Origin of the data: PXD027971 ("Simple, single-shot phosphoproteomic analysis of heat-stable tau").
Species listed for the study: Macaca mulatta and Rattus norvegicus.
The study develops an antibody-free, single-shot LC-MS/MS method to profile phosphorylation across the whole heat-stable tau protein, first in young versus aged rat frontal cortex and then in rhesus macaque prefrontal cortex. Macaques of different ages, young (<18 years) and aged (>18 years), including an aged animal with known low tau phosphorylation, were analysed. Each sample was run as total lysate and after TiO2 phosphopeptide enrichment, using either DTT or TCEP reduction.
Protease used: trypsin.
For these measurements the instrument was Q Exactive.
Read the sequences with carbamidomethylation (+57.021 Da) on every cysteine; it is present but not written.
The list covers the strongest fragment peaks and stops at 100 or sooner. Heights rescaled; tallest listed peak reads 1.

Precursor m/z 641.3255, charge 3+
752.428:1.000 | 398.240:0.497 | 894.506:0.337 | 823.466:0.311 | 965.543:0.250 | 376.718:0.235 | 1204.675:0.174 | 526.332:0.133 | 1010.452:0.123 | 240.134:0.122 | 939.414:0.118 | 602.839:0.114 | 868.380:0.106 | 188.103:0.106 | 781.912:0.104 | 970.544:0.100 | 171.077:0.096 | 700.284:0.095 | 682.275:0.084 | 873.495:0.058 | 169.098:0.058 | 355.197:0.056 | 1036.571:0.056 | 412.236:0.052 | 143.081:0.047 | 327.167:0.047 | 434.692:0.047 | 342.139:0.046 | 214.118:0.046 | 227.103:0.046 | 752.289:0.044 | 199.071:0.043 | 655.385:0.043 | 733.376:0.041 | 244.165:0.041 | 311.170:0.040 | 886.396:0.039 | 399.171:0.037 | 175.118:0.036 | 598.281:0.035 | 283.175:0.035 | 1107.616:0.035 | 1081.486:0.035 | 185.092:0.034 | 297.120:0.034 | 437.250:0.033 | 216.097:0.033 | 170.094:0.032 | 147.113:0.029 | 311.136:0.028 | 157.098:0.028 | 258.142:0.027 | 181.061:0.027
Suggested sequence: QSSGPSSSPAAAAAPEKPGPK (99%)
Mods: none
Monoisotopic mass: 1920.9541 Da
Share of listed intensity explained: 87%
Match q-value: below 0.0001
Protein's organism: Macaca mulatta
Precursor neutral mass: 1920.955 Da
What each peak is: {"147.113": "y1", "244.165": "y2", "398.240": "y4", "526.332": "y5", "655.385": "y6", "752.428": "y7", "376.718": "y7++", "823.466": "y8", "412.236": "y8++", "894.506": "y9", "965.543": "y10", "1036.571": "y11", "1107.616": "y12", "1204.675": "y13", "602.839": "y13++", "733.376": "y16++", "781.912": "y17++", "216.097": "b2", "886.396": "b10", "283.175": "y3-H2O", "199.071": "b2-NH3", "342.139": "b4-H2O", "700.284": "b8-H2O", "868.380": "b10-H2O", "939.414": "b11-H2O", "1010.452": "b12-H2O", "1081.486": "b13-H2O", "188.103": "a2", "143.081": "internal AA", "157.098": "internal PS-CO", "169.098": "internal PA", "185.092": "internal PS", "214.118": "internal AAA", "227.103": "internal PE", "240.134": "internal PAA", "258.142": "internal EK", "311.170": "internal PAAA", "327.167": "internal SPAA", "355.197": "internal PEK"}